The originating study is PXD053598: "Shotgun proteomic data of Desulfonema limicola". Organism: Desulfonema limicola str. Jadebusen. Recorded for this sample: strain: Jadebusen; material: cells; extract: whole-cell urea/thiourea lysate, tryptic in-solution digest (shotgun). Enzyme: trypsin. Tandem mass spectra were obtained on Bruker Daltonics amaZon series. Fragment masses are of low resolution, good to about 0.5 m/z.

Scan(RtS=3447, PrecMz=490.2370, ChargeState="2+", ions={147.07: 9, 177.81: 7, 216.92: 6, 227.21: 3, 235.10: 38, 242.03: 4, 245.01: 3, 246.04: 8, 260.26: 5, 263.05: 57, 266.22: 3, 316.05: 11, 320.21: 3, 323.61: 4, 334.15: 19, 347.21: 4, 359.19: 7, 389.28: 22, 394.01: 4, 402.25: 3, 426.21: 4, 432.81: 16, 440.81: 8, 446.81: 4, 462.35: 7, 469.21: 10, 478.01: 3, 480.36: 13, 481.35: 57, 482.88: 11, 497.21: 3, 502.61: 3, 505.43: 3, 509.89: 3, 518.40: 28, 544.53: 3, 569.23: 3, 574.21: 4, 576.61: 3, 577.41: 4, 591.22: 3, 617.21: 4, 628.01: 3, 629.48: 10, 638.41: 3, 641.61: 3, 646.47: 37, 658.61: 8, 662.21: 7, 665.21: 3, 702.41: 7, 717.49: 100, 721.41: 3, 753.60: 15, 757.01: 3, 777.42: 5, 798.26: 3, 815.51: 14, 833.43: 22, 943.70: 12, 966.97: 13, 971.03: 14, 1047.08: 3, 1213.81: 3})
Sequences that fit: {"DFAQEELK": 0.99}
Mods: none | Molecular formula: C43H66N10O16 | Matched intensity: 67% | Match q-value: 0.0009 | Protein match: Ferritin-like domain-containing protein (dnl_45100, A0A975BBA7) | Organism: Desulfonema limicola
Fragment matches: 147.07 y(1), 235.10 a(2), 245.01 b(2)-H2O, 260.26 y(2), 263.05 b(2), 316.05 b(3)-H2O, 334.15 b(3), 389.28 y(3), 432.81 y(7)^2, 462.35 b(4), 481.35 precursor-H2O^2, 518.40 y(4), 574.21 b(5)-NH3, 591.22 b(5), 629.48 y(5)-NH3, 646.47 y(5), 702.41 b(6)-H2O, 717.49 y(6), 815.51 b(7)-H2O, 833.43 b(7)